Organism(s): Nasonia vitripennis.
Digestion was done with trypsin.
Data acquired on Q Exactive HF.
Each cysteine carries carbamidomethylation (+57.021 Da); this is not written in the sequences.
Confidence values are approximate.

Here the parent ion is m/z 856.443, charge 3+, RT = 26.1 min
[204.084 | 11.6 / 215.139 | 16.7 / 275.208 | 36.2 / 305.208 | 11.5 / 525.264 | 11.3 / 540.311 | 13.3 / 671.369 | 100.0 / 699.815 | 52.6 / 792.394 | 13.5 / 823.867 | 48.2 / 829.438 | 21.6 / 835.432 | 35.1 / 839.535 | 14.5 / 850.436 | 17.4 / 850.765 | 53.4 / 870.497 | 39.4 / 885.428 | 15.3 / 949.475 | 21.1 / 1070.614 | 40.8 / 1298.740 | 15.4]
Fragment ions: 215.139 -> a2, 275.208 -> y2, 525.264 -> b5-NH3, 671.369 -> y6, 699.815 -> b13++, 850.436 -> prec-H2O+++, 850.765 -> prec-NH3+++, 870.497 -> y8, 1070.614 -> y10, 1298.740 -> y12
Suggested sequence: ELNGKEM(ox)GGSHIEVSLAKPPSDKK (highly likely, 90%)
Chemical formula: C109H183N31O38S
Monoisotopic mass: 2566.3061 Da
Intensity explained: 65%
Bonds covered: 6 of 23
Neutral mass: 2566.307 Da
Order not fixed by the main ion series: E1-I12, S15-L16, A17-K18, P19-D22